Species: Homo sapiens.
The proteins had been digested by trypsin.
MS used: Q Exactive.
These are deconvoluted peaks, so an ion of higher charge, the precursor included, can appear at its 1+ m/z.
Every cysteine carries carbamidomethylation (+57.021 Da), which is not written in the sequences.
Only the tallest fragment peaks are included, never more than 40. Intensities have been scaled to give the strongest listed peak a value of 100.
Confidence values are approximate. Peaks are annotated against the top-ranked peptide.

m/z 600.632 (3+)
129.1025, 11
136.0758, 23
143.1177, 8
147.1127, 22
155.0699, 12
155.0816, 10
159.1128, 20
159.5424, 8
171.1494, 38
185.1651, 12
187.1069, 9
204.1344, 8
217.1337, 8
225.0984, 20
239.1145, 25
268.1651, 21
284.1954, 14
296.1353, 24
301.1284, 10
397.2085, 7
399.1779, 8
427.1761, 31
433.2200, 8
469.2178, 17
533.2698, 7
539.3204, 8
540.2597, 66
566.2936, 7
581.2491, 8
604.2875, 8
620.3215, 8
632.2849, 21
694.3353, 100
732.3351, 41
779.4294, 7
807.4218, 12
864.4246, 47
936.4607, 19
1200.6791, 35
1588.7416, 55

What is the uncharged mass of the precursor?
From (m/z − 1.00728) × 3 we get 1798.874 Da.

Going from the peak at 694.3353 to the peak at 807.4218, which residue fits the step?
The peaks are 113.0865 apart, matching leucine or isoleucine (L/I) with residue mass 113.0841.

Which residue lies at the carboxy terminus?
L/I, leucine or isoleucine.

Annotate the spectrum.
136.08 is imm. Y | 155.08 is PG internal | 225.10 is SH internal | 239.11 is b2 | 268.17 is LPG internal | 296.14 is b3 | 301.13 is HY internal | 397.21 is PGLE internal | 399.18 is a4 | 427.18 is b4 | 469.22 is PFSH internal | 533.27 is y4 | 540.26 is b5 | 632.28 is PFSHY internal | 694.34 is b7 | 807.42 is b8 | 864.42 is y7 | 936.46 is b9

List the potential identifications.
THGMLPGLEPFSHYTL (very strong)

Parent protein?
Neuronal cell adhesion molecule (NRCAM, Q92823), residues 911 to 926.